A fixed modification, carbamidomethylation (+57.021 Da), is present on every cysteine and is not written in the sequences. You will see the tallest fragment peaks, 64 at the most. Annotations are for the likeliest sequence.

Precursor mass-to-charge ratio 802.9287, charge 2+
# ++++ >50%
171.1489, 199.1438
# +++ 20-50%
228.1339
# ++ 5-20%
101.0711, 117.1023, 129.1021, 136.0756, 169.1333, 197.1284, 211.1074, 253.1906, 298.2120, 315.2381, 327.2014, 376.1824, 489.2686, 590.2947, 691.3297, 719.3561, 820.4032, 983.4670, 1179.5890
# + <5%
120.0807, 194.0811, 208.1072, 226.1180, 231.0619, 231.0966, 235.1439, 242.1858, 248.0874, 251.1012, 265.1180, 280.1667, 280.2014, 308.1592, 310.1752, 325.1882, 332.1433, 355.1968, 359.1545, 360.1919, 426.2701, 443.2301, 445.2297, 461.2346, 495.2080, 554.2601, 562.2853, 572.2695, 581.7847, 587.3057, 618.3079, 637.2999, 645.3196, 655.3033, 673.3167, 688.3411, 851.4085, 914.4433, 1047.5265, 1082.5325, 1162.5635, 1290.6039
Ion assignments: {"248.0874": "y2", "376.1824": "y3", "489.2686": "y4", "618.3079": "y5", "719.3561": "y6", "820.4032": "y7", "983.4670": "y8", "1082.5325": "y9", "1179.5890": "y10", "590.2947": "y10++", "199.1438": "b2", "298.2120": "b3", "426.2701": "b4", "231.0619": "y2-NH3", "359.1545": "y3-NH3", "1162.5635": "y10-NH3", "581.7847": "y10-NH3++", "645.3196": "y11-H2O++", "280.2014": "b3-H2O", "171.1489": "a2", "169.1333": "internal PV-CO", "197.1284": "internal PV", "226.1180": "internal QP", "228.1339": "internal VQ", "231.0966": "internal TE", "242.1858": "internal IK", "265.1180": "internal YT", "325.1882": "internal VQP", "327.2014": "internal VVQ", "332.1433": "internal TTE", "360.1919": "internal PVY", "445.2297": "internal TTEI", "495.2080": "internal YTTE", "562.2853": "internal PVYTT", "691.3297": "internal PVYTTE", "101.0711": "Q immonium", "136.0756": "Y immonium"}
Candidates: {"VVVQPVYTTEIKDN": 0.99}
PTMs: none
Molecular formula: C72H117N17O24
Theoretical neutral mass: 1603.8457 Da
Share of listed intensity explained: 80%
Cleavages seen: 11 of 13
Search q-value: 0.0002
Organism: Salmo salar
Observed mass: 1603.843 Da

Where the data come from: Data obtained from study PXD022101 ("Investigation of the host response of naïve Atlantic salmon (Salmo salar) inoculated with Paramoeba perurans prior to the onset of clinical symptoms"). Source species: Salmo salar. Serum diluted in Tris/SDS buffer, reduced with DTT, FASP clean-up, iodoacetamide alkylation, trypsin digestion, C18 StageTip desalting; 60 min C18 nanoLC gradient, Q Exactive data-dependent top-12 HCD, label-free. Sample details: material: blood serum. Digestion protease: trypsin. Recorded with HCD fragmentation (instrument: Q Exactive).